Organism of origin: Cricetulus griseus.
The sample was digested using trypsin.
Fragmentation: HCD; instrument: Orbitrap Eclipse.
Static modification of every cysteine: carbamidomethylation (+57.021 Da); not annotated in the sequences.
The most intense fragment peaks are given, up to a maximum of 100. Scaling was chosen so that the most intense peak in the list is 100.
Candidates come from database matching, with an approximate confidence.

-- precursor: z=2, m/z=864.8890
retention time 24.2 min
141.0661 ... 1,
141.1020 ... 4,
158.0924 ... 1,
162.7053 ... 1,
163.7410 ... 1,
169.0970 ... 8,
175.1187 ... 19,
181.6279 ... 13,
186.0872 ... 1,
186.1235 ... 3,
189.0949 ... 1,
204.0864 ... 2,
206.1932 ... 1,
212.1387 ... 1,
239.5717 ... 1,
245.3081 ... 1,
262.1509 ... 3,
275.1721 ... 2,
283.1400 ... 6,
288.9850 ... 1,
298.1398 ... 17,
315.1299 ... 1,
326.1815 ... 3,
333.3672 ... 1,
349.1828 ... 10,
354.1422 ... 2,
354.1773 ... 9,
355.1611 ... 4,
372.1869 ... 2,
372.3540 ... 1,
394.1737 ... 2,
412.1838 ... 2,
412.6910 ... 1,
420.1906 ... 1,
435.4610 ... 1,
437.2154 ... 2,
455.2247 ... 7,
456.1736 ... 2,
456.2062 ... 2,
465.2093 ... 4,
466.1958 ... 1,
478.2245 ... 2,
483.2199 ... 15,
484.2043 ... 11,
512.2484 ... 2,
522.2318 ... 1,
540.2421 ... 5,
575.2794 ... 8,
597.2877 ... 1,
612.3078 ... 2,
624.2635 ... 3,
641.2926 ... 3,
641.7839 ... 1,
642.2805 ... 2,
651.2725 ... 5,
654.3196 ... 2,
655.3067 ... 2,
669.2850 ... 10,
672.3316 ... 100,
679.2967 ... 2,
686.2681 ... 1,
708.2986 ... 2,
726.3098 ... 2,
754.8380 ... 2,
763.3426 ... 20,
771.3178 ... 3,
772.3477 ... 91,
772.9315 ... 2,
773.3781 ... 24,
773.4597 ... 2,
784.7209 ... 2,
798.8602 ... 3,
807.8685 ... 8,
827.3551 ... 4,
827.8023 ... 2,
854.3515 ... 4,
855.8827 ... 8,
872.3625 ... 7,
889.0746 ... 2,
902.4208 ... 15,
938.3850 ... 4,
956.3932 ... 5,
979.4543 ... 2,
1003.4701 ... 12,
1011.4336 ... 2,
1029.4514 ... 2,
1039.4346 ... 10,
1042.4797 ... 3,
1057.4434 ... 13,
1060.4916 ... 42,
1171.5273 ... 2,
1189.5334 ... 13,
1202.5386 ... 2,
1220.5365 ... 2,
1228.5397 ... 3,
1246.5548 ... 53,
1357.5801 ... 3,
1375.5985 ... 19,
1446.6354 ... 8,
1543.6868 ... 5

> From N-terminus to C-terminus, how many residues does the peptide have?
The peptide is 18 residues long.

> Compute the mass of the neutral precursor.
1727.763 Da, which is the difference m/z − 1.00728 multiplied by 2.

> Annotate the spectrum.
141.1020 [int(AP-CO)]; 158.0924 [a3]; 169.0970 [int(AP)]; 175.1187 [y1]; 186.0872 [b3]; 262.1509 [y2]; 283.1400 [b4]; 298.1398 [int(PAE)]; 326.1815 [a5]; 349.1828 [y3]; 354.1773 [b5]; 355.1611 [int(PAEG)]; 455.2247 [a6]; 465.2093 [b6-H2O]; 478.2245 [y4]; 483.2199 [b6]; 484.2043 [int(PAEGE)]; 512.2484 [a7]; 522.2318 [b7-H2O]; 540.2421 [b7]; 575.2794 [y5]; 641.2926 [a8]; 651.2725 [b8-H2O]; 654.3196 [y6-H2O]; 655.3067 [y6-NH3]; 669.2850 [b8]; 672.3316 [y6]; 679.2967 [y13-H2O++]; 708.2986 [b9-H2O]; 726.3098 [b9]; 763.3426 [y15-H2O++]; 772.3477 [y15++]; 773.3781 [y7]; 798.8602 [y16-H2O++]; 807.8685 [y16++]; 827.3551 [b10]; 855.8827 [precursor-H2O++]; 902.4208 [y8]; 938.3850 [b11-H2O]; 956.3932 [b11]; 1003.4701 [y9]; 1029.4514 [a12]; 1039.4346 [b12-H2O]; 1042.4797 [y10-H2O]; 1057.4434 [b12]; 1060.4916 [y10]; 1171.5273 [y11-H2O]; 1189.5334 [y11]; 1228.5397 [y12-H2O]; 1246.5548 [y12]; 1357.5801 [y13-H2O]; 1375.5985 [y13]; 1446.6354 [y14]; 1543.6868 [y15]

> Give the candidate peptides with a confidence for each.
GGAPAEGEGTETPPESSR
Chance of being right: 99%

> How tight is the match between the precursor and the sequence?
Since the calculated m/z is 864.8872, the error works out to +2.1 ppm.

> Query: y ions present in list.
y1, y2, y3, y4, y5, y6, y7, y8, y9, y10, y11, y12, y13, y14, y15 and y16.